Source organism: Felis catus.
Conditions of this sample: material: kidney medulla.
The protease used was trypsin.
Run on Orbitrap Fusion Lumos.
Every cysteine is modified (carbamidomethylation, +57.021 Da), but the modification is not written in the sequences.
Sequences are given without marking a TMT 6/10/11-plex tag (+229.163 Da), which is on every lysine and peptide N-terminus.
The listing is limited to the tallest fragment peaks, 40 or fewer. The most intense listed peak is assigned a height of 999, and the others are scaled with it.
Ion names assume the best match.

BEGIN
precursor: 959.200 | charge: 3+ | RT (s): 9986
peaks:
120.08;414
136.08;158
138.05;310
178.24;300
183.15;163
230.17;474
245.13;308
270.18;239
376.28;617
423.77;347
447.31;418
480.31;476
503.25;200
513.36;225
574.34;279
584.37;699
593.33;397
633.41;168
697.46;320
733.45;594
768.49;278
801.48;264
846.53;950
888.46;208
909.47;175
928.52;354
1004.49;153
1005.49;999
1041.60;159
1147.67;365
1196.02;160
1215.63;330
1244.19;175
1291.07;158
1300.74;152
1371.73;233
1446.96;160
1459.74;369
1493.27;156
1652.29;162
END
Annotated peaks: {"y_1+ +K": 376.28, "y_3+ +GC": 593.33, "y_7+": 1005.49, "y_7++": 503.25, "y_9+ +PI": 1215.63, "y_11+ +PF": 1459.74, "b_3+ +ALV": 513.36, "b_5+ +YG": 733.45, "b_6+ +I": 846.53, "b_9+ +LMG": 1147.67, "internal PF": 245.13, "internal VAV": 270.18, "F immonium": 120.08, "Y immonium": 136.08, "whole tag": 230.17}
Putative IDs:
- ALVYGILMGVAVPFPIPEADGCK (highly likely)
Mods: only the fixed ones
Theoretical neutral mass: 2874.5793 Da
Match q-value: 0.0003
From protein: NPC intracellular cholesterol transporter 2 (NPC2, M3X1L5)
Residues: 72-94